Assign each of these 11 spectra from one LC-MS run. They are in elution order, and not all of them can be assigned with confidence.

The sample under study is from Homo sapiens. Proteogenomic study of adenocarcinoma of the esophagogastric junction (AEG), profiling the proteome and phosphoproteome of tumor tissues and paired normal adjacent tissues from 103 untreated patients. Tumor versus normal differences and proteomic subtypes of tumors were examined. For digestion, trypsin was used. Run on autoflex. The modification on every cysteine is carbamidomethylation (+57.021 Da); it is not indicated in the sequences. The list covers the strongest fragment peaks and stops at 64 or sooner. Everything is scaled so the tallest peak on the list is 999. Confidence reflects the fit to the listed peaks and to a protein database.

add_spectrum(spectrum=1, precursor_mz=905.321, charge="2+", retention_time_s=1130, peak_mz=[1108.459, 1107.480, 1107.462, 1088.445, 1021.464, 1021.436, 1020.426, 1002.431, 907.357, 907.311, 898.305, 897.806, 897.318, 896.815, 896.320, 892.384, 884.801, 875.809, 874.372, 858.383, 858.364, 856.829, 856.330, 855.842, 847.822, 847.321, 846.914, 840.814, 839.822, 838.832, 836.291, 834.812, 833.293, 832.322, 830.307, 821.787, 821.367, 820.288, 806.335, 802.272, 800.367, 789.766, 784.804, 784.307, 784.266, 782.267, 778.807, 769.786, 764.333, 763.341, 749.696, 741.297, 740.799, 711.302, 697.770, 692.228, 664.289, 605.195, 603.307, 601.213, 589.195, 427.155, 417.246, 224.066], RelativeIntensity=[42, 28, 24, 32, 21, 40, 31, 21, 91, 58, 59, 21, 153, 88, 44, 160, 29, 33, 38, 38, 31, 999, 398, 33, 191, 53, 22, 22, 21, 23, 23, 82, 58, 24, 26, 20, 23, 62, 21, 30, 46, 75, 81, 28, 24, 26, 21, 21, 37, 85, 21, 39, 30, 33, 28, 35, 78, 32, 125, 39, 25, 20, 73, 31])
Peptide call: GSSSGS[+79.9663]CSQECGEELR (confidence 55%) / GSSS[+79.9663]GSCSQECGEELR (confidence 40%)
Taxon: Homo sapiens
Fragment annotation (best match): {"856.33": "prec-H3PO4 2+", "892.38": "y(7)", "897.32": "prec-NH3 2+ isotope", "603.31": "y(5)", "896.82": "prec-NH3 2+", "763.34": "y(6)", "789.77": "y(13) 2+", "417.25": "y(3)", "820.29": "b(9)-H3PO4", "833.29": "y(14) 2+", "896.32": "prec-H2O 2+", "741.30": "y(13)-H3PO4 2+ isotope", "874.37": "y(7)-H2O", "692.23": "b(8)-H3PO4", "605.20": "b(7)-H3PO4", "1020.43": "y(8)", "740.80": "y(13)-H3PO4 2+", "784.31": "y(14)-H3PO4 2+", "1107.48": "y(9)", "1002.43": "y(8)-H2O"}

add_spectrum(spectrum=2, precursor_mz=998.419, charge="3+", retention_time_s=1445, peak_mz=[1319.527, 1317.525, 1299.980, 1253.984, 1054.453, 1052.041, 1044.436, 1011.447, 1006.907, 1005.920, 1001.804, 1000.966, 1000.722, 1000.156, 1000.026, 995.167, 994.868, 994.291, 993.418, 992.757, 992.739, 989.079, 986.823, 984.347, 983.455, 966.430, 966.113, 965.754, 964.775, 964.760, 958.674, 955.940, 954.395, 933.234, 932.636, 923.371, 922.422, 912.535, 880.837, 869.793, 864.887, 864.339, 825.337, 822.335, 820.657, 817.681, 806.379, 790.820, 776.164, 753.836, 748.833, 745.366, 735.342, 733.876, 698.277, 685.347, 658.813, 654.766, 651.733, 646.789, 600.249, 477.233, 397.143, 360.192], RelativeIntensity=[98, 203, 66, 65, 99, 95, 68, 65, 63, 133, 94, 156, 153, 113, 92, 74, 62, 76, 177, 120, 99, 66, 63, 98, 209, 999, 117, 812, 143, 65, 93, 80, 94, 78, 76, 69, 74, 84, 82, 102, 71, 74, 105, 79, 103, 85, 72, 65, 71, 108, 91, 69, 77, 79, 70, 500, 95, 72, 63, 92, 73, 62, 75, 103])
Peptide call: ASPSSPGRQDS[+79.9663]DEDDGPQRVEEVDQGR (confidence 60%) / other (confidence 40%)
Fragment annotation: {"966.43": "b(10)-NH3", "965.75": "prec-H3PO4 3+", "685.35": "y(12) 2+", "983.46": "b(10)", "1317.53": "b(24) 2+", "1005.92": "y(17) 2+", "360.19": "y(3)", "992.74": "prec-NH3 3+", "880.84": "b(17)-H2O 2+", "922.42": "y(16) 2+", "864.89": "y(15) 2+"}

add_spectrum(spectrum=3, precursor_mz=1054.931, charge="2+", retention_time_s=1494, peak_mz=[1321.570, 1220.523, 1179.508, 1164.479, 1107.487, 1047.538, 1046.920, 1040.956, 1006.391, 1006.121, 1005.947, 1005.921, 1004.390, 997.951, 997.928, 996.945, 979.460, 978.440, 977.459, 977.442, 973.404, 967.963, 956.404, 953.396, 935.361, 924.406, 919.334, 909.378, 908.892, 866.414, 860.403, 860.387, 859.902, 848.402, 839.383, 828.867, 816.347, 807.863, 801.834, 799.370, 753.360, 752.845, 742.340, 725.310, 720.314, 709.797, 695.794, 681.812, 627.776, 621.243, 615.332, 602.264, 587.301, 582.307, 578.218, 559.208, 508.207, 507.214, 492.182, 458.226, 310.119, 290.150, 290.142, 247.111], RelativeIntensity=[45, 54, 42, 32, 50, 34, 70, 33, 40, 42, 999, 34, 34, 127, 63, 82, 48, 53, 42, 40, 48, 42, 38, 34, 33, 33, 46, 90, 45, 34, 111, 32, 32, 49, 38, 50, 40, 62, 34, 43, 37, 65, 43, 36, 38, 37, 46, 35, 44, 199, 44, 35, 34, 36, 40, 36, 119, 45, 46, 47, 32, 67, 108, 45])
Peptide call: YESQLS[+79.9663]TNEEKVDTDDR (confidence 90%) / YESQLST[+79.9663]NEEKVDTDDR (confidence 5%)
Mods: phosphorylation on S6; Taxon: Homo sapiens
Fragment annotation (best match): {"1005.95": "prec-H3PO4 2+", "621.24": "y(5)", "508.21": "b(4)", "290.14": "y(2)", "1220.52": "y(10)", "848.40": "y(7)", "973.40": "y(16) 2+", "695.79": "y(12)-H3PO4 2+", "1321.57": "y(11)", "908.89": "y(15) 2+", "977.46": "y(8)", "720.31": "y(6)", "602.26": "y(10)-NH3 2+", "924.41": "y(16)-H3PO4 2+", "859.90": "y(15)-H3PO4 2+"}

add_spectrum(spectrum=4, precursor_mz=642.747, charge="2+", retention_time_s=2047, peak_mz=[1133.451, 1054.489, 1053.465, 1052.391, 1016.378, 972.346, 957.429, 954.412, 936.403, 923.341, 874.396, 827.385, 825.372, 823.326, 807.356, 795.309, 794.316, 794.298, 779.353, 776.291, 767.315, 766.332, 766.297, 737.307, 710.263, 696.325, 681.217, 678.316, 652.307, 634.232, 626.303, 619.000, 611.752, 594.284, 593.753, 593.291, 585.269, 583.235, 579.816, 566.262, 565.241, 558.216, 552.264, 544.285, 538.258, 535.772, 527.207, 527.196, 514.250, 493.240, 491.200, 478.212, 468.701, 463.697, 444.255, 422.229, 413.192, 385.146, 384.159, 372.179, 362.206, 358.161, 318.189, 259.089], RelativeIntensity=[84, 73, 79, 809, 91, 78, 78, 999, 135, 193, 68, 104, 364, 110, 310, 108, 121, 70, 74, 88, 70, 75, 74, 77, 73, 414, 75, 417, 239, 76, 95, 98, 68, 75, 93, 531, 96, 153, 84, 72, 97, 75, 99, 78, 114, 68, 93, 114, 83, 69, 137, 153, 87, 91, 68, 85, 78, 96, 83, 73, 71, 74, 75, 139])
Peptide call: GGSGS[+79.9663]GPTIEEVD (confidence 75%) / GGS[+79.9663]GSGPTIEEVD (confidence 20%) / GGSGSGPT[+79.9663]IEEVD (confidence 5%)
Taxon: Homo sapiens
Fragment annotation (best match): {"954.41": "b(11)-H3PO4", "1052.39": "b(11)", "696.33": "b(9)-H3PO4", "825.37": "b(10)-H3PO4", "923.34": "b(10)", "491.20": "y(4)", "794.32": "b(9)", "385.15": "b(6)-H3PO4", "593.75": "prec-H3PO4 2+", "776.29": "b(9)-H2O", "1133.45": "b(12)-H2O", "1053.47": "b(12)-H3PO4", "634.23": "prec-NH3 2+", "681.22": "b(8)", "358.16": "int(EEV)"}

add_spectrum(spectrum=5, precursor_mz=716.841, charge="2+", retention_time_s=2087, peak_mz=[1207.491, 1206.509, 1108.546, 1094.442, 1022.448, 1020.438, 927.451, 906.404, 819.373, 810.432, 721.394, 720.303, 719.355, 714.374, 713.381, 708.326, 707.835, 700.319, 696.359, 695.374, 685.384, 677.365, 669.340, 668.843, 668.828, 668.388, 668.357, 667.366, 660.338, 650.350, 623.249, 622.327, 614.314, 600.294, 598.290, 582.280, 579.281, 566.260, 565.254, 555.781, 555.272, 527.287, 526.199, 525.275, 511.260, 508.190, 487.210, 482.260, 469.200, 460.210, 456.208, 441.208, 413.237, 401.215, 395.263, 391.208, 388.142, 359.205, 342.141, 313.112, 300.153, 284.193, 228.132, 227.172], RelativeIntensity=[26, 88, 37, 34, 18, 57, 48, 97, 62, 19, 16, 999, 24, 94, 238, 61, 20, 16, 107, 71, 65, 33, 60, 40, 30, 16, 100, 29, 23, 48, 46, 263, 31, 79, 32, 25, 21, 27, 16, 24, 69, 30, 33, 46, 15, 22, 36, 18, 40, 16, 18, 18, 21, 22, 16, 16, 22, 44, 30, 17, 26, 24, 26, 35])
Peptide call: LLGENSVPPS[+79.9663]PSR (confidence 95%)
Mods: phosphorylation on S10; Taxon: Homo sapiens
Fragment annotation: {"720.30": "y(6)", "622.33": "y(6)-H3PO4", "713.38": "b(7)", "696.36": "b(7)-NH3", "906.40": "y(8)", "1206.51": "y(11)", "695.37": "b(7)-H2O", "685.38": "a(7)", "819.37": "y(7)", "708.33": "prec-NH3 2+", "1020.44": "y(9)", "623.25": "y(5)", "525.28": "y(5)-H3PO4", "359.21": "y(3)", "1108.55": "y(11)-H3PO4", "227.17": "b(2)", "526.20": "y(4)", "614.31": "b(6)", "527.29": "b(5)", "300.15": "int(LGE)", "284.19": "b(3)", "388.14": "int(GENS)", "508.19": "y(4)-H2O", "413.24": "b(4)", "707.84": "prec-H2O 2+", "810.43": "b(8)", "721.39": "y(7)-H3PO4"}

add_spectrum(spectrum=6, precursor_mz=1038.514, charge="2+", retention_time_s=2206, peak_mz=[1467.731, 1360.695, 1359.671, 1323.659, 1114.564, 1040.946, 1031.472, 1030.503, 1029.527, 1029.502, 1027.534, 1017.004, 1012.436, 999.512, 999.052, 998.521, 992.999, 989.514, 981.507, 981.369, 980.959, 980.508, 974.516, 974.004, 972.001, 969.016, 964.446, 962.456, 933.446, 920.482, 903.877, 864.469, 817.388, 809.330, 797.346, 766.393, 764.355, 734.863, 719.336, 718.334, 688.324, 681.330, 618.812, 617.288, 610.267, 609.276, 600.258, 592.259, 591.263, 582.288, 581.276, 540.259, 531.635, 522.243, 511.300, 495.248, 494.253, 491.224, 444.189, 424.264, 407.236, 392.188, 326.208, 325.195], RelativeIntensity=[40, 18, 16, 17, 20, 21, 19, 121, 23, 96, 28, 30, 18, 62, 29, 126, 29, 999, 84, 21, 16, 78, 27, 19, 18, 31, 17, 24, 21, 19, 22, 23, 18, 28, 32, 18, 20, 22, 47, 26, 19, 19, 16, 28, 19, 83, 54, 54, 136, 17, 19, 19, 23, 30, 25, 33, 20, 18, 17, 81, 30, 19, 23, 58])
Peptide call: RVS[+79.9663]VSPGQASPLVTPEESR (confidence 90%)
Mods: phosphorylation on S3; Taxon: Homo sapiens
Fragment annotation: {"989.51": "prec-H3PO4 2+", "591.26": "b(5)-H2O", "1029.50": "prec-H2O 2+", "609.28": "b(5)", "424.26": "b(4)-H3PO4", "325.20": "b(3)-H3PO4", "592.26": "b(5)-NH3", "600.26": "y(5)-NH3", "1467.73": "y(14)", "522.24": "b(4)", "617.29": "y(5)", "1027.53": "y(9)", "718.33": "y(6)", "511.30": "b(5)-H3PO4", "962.46": "b(9)", "864.47": "b(9)-H3PO4", "1114.56": "y(10)", "581.28": "a(5)", "688.32": "b(6)-H2O", "1031.47": "b(10)-H2O"}

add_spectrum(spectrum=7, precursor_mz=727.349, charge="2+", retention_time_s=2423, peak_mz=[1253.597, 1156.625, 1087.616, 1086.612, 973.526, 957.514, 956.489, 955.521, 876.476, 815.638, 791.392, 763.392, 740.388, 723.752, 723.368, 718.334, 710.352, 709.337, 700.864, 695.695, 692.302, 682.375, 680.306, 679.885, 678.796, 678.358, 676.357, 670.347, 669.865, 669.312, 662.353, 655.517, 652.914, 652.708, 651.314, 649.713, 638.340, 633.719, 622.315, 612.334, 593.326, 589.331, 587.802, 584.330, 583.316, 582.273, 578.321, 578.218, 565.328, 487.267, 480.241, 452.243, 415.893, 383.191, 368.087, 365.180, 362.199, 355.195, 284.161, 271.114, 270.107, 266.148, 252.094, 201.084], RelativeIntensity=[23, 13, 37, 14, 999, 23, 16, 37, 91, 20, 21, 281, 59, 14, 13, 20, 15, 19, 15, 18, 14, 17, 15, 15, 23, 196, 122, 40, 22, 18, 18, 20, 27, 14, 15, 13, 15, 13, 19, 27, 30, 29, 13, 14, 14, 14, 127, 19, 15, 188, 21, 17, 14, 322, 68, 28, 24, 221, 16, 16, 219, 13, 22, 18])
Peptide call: AES[+79.9663]LPLSSNLQSK (confidence 99%)
Mods: phosphorylation on S3; Taxon: Homo sapiens
Fragment annotation: {"973.53": "y(9)", "383.19": "b(4)-H3PO4", "763.39": "y(7)", "270.11": "b(3)-H3PO4", "678.36": "prec-H3PO4 2+", "487.27": "y(9) 2+", "578.32": "y(11)-H3PO4 2+", "676.36": "y(6)", "876.48": "y(8)", "368.09": "b(3)", "955.52": "y(9)-H2O", "593.33": "b(6)-H3PO4", "589.33": "y(5)", "612.33": "int(PLSSNL)", "362.20": "y(3)", "1253.60": "y(11)", "480.24": "b(5)-H3PO4", "718.33": "prec-H2O 2+", "578.22": "b(5)", "201.08": "b(2)", "956.49": "y(9)-NH3", "1086.61": "y(10)"}

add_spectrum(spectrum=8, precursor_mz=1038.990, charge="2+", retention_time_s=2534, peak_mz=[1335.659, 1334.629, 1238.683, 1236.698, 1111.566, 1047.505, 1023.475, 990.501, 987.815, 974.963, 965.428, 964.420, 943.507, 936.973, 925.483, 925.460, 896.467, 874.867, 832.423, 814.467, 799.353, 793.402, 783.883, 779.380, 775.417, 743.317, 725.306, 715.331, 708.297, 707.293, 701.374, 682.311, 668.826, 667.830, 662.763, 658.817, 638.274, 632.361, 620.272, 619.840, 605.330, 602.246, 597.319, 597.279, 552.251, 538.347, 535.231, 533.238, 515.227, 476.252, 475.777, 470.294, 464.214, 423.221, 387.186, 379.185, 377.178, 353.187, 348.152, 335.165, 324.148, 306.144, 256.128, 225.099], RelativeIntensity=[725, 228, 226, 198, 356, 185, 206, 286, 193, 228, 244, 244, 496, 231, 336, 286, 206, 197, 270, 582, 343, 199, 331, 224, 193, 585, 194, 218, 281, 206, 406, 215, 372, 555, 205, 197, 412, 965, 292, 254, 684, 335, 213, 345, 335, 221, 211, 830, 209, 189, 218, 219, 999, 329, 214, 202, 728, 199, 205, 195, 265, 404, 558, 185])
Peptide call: EPPASSSSPPVEIS[+79.9663]PSTSLK (confidence 90%)
Mods: phosphorylation on S14; Taxon: Homo sapiens
Fragment annotation: {"464.21": "b(5)-H2O", "632.36": "y(6)", "377.18": "b(4)-H2O", "743.32": "b(8)", "814.47": "y(8)-H3PO4", "256.13": "int(PAS)", "667.83": "y(12) 2+", "943.51": "y(9)-H3PO4", "638.27": "b(7)-H2O", "701.37": "y(7)-H3PO4", "306.14": "b(3)-H2O", "799.35": "y(7)", "925.48": "y(19)-H3PO4 2+", "423.22": "int(PPVE)", "1023.48": "y(9)-H2O", "1236.70": "y(12)-H3PO4", "658.82": "y(12)-H2O 2+", "725.31": "b(8)-H2O"}

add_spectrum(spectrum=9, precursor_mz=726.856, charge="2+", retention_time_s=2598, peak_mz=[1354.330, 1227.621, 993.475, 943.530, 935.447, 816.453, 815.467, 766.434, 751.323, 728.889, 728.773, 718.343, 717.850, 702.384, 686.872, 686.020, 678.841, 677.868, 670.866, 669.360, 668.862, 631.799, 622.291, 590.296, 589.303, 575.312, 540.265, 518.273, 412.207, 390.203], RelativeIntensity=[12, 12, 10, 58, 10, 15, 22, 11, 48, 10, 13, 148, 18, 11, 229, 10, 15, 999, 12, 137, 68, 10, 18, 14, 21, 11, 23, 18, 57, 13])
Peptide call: RWS[+79.9663]QLLANSAAR (confidence 90%)
Mods: phosphorylation on S3; Taxon: Homo sapiens
Fragment annotation: {"677.87": "prec-H3PO4 2+", "718.34": "prec-NH3 2+", "943.53": "y(9)", "412.21": "b(3)-H3PO4", "751.32": "b(5)", "540.27": "b(4)-H3PO4", "815.47": "y(8)", "589.30": "y(6)", "518.27": "y(5)", "717.85": "prec-H2O 2+", "766.43": "b(6)-H3PO4", "702.38": "y(7)", "935.45": "b(7)"}

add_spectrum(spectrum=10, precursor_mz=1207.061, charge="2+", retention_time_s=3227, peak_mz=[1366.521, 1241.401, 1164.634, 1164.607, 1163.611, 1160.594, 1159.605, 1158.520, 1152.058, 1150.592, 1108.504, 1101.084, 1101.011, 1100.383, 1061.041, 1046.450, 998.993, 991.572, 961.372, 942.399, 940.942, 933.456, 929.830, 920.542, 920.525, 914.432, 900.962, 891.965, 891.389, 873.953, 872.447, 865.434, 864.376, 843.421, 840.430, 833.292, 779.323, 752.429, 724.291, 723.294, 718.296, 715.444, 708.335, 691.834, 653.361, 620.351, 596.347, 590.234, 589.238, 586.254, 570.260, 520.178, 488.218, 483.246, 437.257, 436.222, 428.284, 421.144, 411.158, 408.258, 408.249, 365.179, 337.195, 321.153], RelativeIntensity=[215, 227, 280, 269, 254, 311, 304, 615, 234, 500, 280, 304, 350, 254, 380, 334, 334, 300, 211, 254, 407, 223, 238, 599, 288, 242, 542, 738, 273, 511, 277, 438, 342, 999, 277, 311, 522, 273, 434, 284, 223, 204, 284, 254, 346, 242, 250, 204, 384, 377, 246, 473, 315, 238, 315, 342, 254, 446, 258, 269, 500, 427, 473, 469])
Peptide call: VS[+79.9663]PGLPS[+79.9663]PNLENGAPAVGPVQPR (confidence 90%)
Mods: phosphorylation on S2 and phosphorylation on S7; Taxon: Homo sapiens
Fragment annotation: {"421.14": "b(4)", "653.36": "y(6)", "991.57": "y(10)", "920.53": "y(9)", "752.43": "y(7)", "596.35": "y(5)"}

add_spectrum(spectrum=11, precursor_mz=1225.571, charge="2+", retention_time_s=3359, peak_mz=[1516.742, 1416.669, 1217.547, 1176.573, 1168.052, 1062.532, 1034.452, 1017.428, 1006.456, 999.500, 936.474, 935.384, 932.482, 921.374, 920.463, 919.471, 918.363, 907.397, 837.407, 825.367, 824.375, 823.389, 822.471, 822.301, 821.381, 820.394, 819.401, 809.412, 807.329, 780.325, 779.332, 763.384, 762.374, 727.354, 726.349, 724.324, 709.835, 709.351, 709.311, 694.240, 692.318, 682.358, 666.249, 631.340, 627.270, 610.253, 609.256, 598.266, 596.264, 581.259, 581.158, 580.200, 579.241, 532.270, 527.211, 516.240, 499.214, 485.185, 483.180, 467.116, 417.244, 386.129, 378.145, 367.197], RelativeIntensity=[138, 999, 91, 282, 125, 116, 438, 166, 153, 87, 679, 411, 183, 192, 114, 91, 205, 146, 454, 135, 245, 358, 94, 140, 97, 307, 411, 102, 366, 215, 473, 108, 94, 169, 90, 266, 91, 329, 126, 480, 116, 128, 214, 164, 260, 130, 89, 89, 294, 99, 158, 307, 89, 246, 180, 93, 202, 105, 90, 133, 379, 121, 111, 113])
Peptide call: LPS[+79.9663]SDNLQVPEEELGMVDLER (confidence 70%) / LPSS[+79.9663]DNLQVPEEELGMVDLER (confidence 25%)
Taxon: Homo sapiens
Fragment annotation (best match): {"1416.67": "y(12)", "936.47": "b(9)-H3PO4", "694.24": "b(6)", "779.33": "a(7)", "837.41": "b(8)-H3PO4", "1034.45": "b(9)", "819.40": "y(7)", "935.38": "b(8)", "417.24": "y(3)", "807.33": "b(7)", "709.35": "b(7)-H3PO4", "580.20": "b(5)", "596.26": "b(6)-H3PO4", "1176.57": "prec-H3PO4 2+", "532.27": "y(4)", "666.25": "a(6)", "918.36": "b(8)-NH3", "932.48": "y(8)", "1017.43": "b(9)-NH3", "631.34": "y(5)", "581.16": "int(PS[+79.9663]SDN)", "1006.46": "a(9)", "467.12": "int(PS[+79.9663]SD)", "367.20": "b(4)-H3PO4", "378.15": "b(3)", "485.19": "int(PEEE)", "762.37": "y(6)"}